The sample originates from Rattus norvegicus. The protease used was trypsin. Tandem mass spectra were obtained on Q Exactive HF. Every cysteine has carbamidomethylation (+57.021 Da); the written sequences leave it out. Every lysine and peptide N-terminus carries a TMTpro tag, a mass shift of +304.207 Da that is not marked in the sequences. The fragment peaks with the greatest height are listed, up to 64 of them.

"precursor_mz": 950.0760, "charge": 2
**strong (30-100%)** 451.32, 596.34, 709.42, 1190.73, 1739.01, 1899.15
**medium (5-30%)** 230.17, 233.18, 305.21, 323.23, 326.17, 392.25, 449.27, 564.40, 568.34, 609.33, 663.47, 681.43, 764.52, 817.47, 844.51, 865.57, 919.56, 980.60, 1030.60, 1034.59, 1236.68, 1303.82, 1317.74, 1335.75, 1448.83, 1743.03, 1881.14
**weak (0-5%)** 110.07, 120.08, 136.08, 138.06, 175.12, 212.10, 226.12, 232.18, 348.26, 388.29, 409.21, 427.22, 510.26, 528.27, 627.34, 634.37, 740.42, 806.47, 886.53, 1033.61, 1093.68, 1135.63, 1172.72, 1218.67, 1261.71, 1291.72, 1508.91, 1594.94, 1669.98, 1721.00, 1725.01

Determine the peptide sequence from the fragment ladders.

The precursor appears at m/z 950.0760 with charge 2+; its neutral mass is 1898.137 Da.

y series (read from the C-terminus; start 19.018, water plus a proton):
y1 451.32: +432.30 = K(+304.21)
y2 564.40: +113.08 = L/I
y3 663.47: +99.07 = V
y4 764.52: +101.05 = T
y5 865.57: +101.05 = T
y6 980.60: +115.03 = D
y7 1093.68: +113.08 = L/I
y8 1190.73: +97.05 = P
y9 1303.82: +113.09 = L/I
Going from the last y ion to the whole peptide (MH+): 595.32 = a gap that could be Q + Y, after taking off the terminal +304.21

b series from the N-terminal end, starting value H+ (1.007):
b1 392.25: +391.24 = S with the terminal +304.21
b2 449.27: +57.02 = G
b3 596.34: +147.07 = F
b4 709.42: +113.08 = L/I
b5 806.47: +97.05 = P
b6 919.56: +113.09 = L/I
b7 1034.59: +115.03 = D
b8 1135.63: +101.04 = T
b9 1236.68: +101.05 = T
b10 1335.75: +99.07 = V
b11 1448.83: +113.08 = L/I
The whole peptide (MH+ - H2O) lies 432.30 above the last b ion, matching K(+304.21)

Peptide: SGFIPLDTTVLK | calculated mass: 1898.137 Da. Caveat: nothing in these steps tells L from I.

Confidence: 99%
Fragment assignments: imm. F 120.08, whole tag 305.21, int(PLD) 326.17, b1 392.25, int(PLDT) 427.22, b2 449.27, y1 451.32, int(PLDTT) 528.27, y2 564.40, a3 568.34, b3 596.34, int(PLDTTV) 627.34, y3 663.47, a4 681.43, b4 709.42, y4 764.52, b5 806.47, y5 865.57, b6 919.56, y6 980.60, b7 1034.59, y7 1093.68, b8 1135.63, y8-H2O 1172.72, y8 1190.73, b9-H2O 1218.67, b9 1236.68, y9 1303.82, b10-H2O 1317.74, b10 1335.75, b11 1448.83, precursor 1899.15